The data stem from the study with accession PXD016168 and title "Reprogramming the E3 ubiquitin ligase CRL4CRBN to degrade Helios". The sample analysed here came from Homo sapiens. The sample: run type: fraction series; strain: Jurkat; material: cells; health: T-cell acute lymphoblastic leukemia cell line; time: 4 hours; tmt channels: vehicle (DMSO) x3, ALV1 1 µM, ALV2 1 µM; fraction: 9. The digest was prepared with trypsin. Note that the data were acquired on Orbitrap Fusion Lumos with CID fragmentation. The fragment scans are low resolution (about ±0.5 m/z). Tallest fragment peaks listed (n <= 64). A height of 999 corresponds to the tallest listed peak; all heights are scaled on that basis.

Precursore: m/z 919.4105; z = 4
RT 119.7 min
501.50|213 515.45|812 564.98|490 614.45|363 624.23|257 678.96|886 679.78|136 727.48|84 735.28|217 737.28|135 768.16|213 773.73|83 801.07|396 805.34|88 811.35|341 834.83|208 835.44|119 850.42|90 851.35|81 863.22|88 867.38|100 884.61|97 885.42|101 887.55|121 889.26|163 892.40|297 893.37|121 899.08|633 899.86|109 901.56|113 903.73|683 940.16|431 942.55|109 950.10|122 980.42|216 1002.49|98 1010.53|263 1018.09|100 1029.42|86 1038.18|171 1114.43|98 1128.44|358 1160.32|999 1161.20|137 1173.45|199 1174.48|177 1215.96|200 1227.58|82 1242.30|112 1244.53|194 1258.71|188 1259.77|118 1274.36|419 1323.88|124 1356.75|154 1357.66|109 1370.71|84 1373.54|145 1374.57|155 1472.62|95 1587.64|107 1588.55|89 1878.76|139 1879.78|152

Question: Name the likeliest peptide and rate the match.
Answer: (tmt)-DC(cam)NC(cam)LHVVEPM(ox)PVPGHDVEAYC(cam)LLC(cam)EC(cam)R (high)

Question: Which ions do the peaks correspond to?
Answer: 515.45 -> b_6^2, 564.98 -> b_7^2, 614.45 -> b_8^2, 624.23 -> y_4, 678.96 -> b_9^2, 727.48 -> b_10^2, 735.28 -> b_17^3 or y_18-H2O^3, 737.28 -> y_5, 773.73 -> y_19^3, 801.07 -> b_11^2, 811.35 -> b_19^3, 834.83 -> b_20^3, 850.42 -> y_6, 889.26 -> b_21^3, 892.40 -> b_5, 893.37 -> b_5 iso1, 899.08 -> b_13^2, 940.16 -> y_15^2, 942.55 -> b_22^3, 980.42 -> y_16-H2O^2 or b_23^3, 1010.53 -> y_7, 1018.09 -> b_24^3, 1029.42 -> b_6, 1038.18 -> y_17^2, 1114.43 -> b_26^3, 1128.44 -> b_7, 1160.32 -> y_19^2, 1173.45 -> y_8, 1174.48 -> y_8 iso1, 1227.58 -> b_8, 1244.53 -> y_9, 1274.36 -> y_21^2, 1323.88 -> y_22^2, 1356.75 -> b_9, 1357.66 -> b_9 iso1, 1373.54 -> y_10, 1374.57 -> y_10 iso1, 1472.62 -> y_11, 1587.64 -> y_12, 1588.55 -> y_12 iso1, 1878.76 -> y_15, 1879.78 -> y_15 iso1

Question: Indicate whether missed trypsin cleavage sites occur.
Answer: Missed cleavages: none.

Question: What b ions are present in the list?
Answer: b5, b6, b7, b8, b9, b10, b11, b13, b19, b20, b21, b22, b24 and b26.

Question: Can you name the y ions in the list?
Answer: y4, y5, y6, y7, y8, y9, y10, y11, y12, y15, y17, y19, y21 and y22.